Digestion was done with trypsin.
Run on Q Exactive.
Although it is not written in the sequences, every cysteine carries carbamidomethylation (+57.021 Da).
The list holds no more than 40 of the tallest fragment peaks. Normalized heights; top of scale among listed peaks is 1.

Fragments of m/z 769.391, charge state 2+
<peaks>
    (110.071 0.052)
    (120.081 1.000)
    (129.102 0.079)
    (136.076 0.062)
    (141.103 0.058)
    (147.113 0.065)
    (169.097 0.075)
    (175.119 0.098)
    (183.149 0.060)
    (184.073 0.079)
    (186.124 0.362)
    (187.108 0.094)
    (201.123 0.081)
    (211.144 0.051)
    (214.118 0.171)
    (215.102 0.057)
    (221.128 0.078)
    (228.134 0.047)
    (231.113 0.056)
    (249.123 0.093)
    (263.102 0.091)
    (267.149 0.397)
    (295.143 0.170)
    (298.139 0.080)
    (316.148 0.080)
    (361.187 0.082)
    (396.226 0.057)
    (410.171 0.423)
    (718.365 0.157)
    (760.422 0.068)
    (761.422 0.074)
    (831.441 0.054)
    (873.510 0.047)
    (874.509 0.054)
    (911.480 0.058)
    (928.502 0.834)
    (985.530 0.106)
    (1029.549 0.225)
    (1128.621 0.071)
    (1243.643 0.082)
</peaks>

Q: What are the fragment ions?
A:
y1 +R: 175.119
y6: 718.365
y7 +L: 831.441
y8 +P: 928.502
y9 +T: 1029.549
y10 +V: 1128.621
y11 +D: 1243.643
b2 +FF: 295.143
b3 +D: 410.171
y8-NH3: 911.480
a2: 267.149
int. PL-CO: 183.149
int. DV-CO: 187.108
int. VT: 201.123
int. PL: 211.144
int. DV: 215.102
int. FD: 263.102
int. DVT-H2O: 298.139
int. DVT: 316.148
int. PLGQ: 396.226
imm. F: 120.081

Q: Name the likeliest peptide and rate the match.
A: FFDVTPLGQIMNR
Assignment confidence: 99%